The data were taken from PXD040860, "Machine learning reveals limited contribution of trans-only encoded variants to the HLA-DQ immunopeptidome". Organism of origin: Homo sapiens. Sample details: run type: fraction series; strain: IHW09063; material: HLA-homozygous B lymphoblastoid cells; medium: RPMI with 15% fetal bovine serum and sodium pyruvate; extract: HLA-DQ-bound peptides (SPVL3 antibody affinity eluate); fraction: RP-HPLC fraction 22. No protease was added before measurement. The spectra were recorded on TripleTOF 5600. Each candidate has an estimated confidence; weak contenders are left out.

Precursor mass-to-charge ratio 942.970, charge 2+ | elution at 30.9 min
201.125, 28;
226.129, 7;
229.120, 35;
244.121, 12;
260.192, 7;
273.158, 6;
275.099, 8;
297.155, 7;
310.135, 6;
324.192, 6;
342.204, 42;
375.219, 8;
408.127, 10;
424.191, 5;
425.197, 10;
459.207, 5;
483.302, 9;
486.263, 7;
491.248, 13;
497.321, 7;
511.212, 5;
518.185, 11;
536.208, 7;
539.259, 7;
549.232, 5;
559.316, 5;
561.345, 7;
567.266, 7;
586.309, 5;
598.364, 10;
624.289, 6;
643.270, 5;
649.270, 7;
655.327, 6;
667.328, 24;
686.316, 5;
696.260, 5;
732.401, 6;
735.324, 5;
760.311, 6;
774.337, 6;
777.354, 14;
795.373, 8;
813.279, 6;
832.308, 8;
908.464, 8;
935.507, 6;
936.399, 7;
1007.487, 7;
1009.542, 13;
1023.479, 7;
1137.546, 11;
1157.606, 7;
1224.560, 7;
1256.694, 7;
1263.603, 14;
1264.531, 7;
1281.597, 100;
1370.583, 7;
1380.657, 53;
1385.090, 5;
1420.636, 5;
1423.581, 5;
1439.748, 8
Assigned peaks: a2 201.125; b2 229.120; y2 260.192; b3-H2O 324.192; b3 342.204; y3 375.219; y4-H2O 486.263; b5-H2O 586.309; y5 667.328; y6-H2O 777.354; y6 795.373; y7 908.464; y8 1023.479; y9 1137.546; y10 1224.560; y11-H2O 1263.603; y11-NH3 1264.531; y11 1281.597; y12 1380.657
Best match: DLLYVGSNDIQYEDIK, 99%
Mods: none; Calculated monoisotopic mass: 1883.9153 Da; Bonds covered: 12 of 15; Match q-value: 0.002; Source protein: Cannabinoid receptor 1 (CNR1, P21554); Species: Homo sapiens; Residues whose order the peaks leave open: D1-L2, Y12-E13, I15-K16